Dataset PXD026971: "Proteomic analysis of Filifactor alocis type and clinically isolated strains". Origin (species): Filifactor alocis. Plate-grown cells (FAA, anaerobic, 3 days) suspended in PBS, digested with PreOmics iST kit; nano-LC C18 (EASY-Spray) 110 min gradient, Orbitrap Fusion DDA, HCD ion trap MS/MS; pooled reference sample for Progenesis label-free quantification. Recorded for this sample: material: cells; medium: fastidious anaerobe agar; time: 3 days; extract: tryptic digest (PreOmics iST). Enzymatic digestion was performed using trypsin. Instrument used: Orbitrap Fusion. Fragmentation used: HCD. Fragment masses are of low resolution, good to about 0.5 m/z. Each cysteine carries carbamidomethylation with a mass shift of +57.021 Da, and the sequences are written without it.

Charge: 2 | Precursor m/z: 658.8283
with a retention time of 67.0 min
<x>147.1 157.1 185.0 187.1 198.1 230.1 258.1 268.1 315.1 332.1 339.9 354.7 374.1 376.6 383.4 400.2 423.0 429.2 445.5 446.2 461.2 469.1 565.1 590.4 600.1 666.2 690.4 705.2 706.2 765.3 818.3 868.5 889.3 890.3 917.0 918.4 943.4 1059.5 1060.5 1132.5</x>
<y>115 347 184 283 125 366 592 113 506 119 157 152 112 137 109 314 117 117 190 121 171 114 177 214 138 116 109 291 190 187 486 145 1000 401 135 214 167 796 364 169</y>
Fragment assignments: y8 at 889.3, y10 at 1059.5, b2 at 258.1, b3 at 315.1, y7 at 818.3, y8+i at 890.3, a2 at 230.1, y10+i at 1060.5, a4 at 400.2, y6 at 705.2, y5 at 590.4, y8(2+) at 445.5, y4 at 461.2, y3 at 332.1, y1 at 147.1
Sequence: AWGIALDEEANK - secure, 99%
Elemental formula: C58H89N15O20
Theoretical neutral mass: 1315.6408 Da
Mass error: +0.9 ppm
Share of listed intensity explained: 60%
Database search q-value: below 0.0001
Organism: Filifactor alocis
Residues whose order the peaks leave open: A1-W2, A10-N11